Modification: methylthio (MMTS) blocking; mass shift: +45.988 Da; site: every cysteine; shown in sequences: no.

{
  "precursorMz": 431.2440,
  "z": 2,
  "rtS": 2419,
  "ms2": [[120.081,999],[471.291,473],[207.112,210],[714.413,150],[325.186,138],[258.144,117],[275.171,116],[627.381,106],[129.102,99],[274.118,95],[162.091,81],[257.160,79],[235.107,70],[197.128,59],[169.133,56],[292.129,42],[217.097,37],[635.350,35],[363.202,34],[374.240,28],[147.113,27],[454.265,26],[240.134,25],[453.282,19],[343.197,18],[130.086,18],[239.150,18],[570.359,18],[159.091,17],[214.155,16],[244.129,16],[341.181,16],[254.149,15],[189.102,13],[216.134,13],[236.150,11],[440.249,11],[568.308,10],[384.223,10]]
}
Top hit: FSGVPVQK (99%)
Monoisotopic mass: 860.4756 Da | Mass error: -2.5 ppm | Cleavages seen: 7 of 7 | Protein's organism: Marchantia polymorpha | Neutral mass: 860.473 Da | Residues whose order the peaks leave open: none
Ion assignments: {"120.081": "imm(F)", "129.102": "y1-H2O+", "130.086": "y1-NH3+", "147.113": "y1+", "169.133": "VP-CO internal", "197.128": "VP internal", "207.112": "a2+", "217.097": "b2-H2O+", "235.107": "b2+", "236.150": "y4++", "244.129": "SGV internal", "254.149": "GVP internal", "257.160": "y2-H2O+", "258.144": "y2-NH3+", "274.118": "b3-H2O+", "275.171": "y2+", "292.129": "b3+", "325.186": "PVQ internal", "341.181": "SGVP internal", "374.240": "y3+", "453.282": "y4-H2O+", "454.265": "y4-NH3+", "471.291": "y4+", "570.359": "y5+", "627.381": "y6+", "714.413": "y7+"}

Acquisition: Sample source (organism): Marchantia polymorpha. Protease: trypsin. Tandem mass spectra were obtained on Orbitrap Exploris 480 by means of HCD fragmentation.